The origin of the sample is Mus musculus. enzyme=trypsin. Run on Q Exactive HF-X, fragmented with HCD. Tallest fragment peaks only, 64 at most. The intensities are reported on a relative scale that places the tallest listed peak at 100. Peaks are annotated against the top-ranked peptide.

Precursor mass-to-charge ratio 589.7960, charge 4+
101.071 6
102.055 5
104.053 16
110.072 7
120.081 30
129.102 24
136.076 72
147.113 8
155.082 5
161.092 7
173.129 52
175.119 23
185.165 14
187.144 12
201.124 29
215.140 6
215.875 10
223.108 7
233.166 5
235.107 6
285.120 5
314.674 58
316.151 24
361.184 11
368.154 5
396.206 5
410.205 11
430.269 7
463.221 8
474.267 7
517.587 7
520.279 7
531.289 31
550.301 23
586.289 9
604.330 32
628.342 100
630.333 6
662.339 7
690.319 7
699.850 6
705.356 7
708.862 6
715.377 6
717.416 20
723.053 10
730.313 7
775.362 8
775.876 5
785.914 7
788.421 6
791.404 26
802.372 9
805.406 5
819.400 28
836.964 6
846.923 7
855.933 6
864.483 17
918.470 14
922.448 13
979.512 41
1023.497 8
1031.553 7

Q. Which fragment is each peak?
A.
- 175.12: y1
- 361.18: y3
- 474.27: y4
- 531.29: y5
- 628.34: y6
- 314.67: y6++
- 791.40: y7
- 396.21: y7++
- 922.45: y8
- 1023.50: y9
- 520.28: b4
- 705.36: b6
- 819.40: b7
- 410.21: b7++
- 918.47: b8
- 1031.55: b9
- 802.37: b7-NH3
- 708.86: b14-H2O++
- 155.08: int(PG)
- 173.13: int(LS-CO)
- 201.12: int(LS)
- 235.11: int(YA)
- 463.22: int(DLYA)
- 104.05: imm. M
- 136.08: imm. Y

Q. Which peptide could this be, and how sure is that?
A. KDLYANNVLSGGTTMYPGIADR (99%)

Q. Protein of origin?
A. Actin, aortic smooth muscle (Acta2, P62737), residues 293 to 314 (shared; other genes: 3).

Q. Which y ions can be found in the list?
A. y1, y3, y4, y5, y6, y7, y8 and y9.